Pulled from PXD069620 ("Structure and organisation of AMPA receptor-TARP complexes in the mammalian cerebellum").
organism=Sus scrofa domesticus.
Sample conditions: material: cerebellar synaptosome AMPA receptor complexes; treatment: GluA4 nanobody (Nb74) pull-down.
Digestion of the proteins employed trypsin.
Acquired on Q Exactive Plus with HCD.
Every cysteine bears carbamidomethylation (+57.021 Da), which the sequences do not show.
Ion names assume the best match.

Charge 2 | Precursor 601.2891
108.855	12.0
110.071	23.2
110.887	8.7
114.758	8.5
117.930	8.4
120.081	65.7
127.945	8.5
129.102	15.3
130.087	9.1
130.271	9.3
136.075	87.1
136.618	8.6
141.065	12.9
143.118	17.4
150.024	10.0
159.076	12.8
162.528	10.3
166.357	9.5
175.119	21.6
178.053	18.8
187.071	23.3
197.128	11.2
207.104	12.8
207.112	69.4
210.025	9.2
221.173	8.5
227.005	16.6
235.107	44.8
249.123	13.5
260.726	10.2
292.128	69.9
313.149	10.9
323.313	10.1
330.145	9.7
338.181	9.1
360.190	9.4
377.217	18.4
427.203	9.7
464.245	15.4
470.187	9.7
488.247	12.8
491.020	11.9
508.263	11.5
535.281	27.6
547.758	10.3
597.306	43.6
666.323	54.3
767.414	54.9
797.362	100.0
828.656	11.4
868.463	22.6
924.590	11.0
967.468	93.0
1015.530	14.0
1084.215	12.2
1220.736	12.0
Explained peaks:
175.119	y1
464.245	y4
535.281	y5
666.323	y6
797.362	y7
967.468	y9
235.107	b2
292.128	b3
207.112	a2
136.075	immonium Y
Putative IDs:
* AYGLMMATTSR [0.99]
Mods: none
Explained intensity: 46%
Backbone bonds with an ion: 7 of 10
Precursor neutral mass: 1200.564 Da
Order taken from the database: A1-Y2, T8-S10